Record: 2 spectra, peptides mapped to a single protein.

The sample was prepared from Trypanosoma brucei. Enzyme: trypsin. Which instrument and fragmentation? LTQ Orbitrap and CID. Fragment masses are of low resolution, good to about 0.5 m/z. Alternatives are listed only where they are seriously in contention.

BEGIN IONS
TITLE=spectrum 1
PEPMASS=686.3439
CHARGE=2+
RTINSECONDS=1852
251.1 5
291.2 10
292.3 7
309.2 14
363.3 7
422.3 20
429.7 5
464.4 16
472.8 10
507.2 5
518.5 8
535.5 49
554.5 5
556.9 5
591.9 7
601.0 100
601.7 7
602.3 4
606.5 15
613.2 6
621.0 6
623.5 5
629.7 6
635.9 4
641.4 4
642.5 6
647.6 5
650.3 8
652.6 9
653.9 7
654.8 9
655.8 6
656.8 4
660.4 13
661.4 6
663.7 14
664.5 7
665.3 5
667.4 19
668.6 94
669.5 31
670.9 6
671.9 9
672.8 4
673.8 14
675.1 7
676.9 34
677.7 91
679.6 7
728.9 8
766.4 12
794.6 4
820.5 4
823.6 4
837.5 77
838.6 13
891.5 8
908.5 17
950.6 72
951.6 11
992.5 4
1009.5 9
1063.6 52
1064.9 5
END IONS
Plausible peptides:
- NGHLLC(cam)AAATSTR | confident
Ion assignments: b3-H2O at 291.2; b3 at 309.2; y3 at 363.3; b4 at 422.3; y4 at 464.4; y5 or b5 at 535.5; y11(2+) at 601.0; y6 at 606.5; y7-NH3 at 660.4; y7-NH3 iso1 at 661.4; a6 at 667.4; precursor-H2O(2+) at 677.7; b7 at 766.4; y8 at 837.5; y8 iso1 at 838.6; b9-NH3 at 891.5; b9 at 908.5; y9 at 950.6; y9 iso1 at 951.6; b10 at 1009.5; y10 at 1063.6

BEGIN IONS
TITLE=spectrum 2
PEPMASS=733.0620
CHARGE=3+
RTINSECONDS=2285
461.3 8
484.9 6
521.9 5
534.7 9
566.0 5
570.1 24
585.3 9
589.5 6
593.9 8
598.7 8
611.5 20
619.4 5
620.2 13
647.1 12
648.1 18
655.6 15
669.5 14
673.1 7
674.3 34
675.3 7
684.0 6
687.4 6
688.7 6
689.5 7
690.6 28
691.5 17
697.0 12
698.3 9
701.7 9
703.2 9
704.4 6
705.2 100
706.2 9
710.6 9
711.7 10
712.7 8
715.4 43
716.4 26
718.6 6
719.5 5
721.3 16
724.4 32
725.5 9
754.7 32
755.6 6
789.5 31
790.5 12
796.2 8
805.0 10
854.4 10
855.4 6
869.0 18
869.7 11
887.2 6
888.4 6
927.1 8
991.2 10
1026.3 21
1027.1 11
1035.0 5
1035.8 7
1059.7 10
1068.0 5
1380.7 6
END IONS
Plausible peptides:
- KTYPHLEVVAGNVVTQDQAK | confident
Ion assignments: y4 at 461.3; b8(2+) at 484.9; b9(2+) at 534.7; y11(2+) at 566.0; b10(2+) or y16(3+) at 570.1; b11(2+) at 598.7; b12(2+) at 655.6; y6 at 690.6; y6 iso1 at 691.5; b13(2+) at 705.2; b14(2+) at 754.7; y7 at 789.5; y7 iso1 at 790.5; b15-H2O(2+) at 796.2; b15(2+) at 805.0; b16(2+) at 869.0; b19(2+) or y19-H2O(2+) at 1026.3; y10 at 1059.7

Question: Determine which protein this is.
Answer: Inosine-5'-monophosphate dehydrogenase (P50098).

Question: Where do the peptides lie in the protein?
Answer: NGHLLCAAATSTR (235-247), KTYPHLEVVAGNVVTQDQAK (286-305).

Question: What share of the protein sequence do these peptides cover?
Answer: That is 33 of 512 residues, so 6%.